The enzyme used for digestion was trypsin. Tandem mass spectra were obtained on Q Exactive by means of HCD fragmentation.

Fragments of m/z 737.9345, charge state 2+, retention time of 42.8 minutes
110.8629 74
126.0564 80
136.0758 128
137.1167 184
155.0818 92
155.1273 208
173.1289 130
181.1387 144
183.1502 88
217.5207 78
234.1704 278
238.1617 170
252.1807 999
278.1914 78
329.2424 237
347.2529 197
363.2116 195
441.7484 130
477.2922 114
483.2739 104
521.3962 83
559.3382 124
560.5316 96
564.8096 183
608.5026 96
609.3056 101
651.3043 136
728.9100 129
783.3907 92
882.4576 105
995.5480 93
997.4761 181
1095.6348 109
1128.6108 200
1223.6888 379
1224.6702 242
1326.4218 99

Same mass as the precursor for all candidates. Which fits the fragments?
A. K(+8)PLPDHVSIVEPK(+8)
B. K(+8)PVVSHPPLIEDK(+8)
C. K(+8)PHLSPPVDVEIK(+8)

A. A count of matched b and y ions gives 9 for A, 2 for B and 2 for C.

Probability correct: 0.98
Interpreted peaks:
ion	m/z
y1-18	137.1167
y1	155.1273
b2	234.1704
y2	252.1807
b3-18	329.2424
b3	347.2529
y3-18	363.2116
b8^2+	441.7484
b5	559.3382
y10^2+	564.8096
y10	1128.6108
b11	1223.6888
y11-17	1224.6702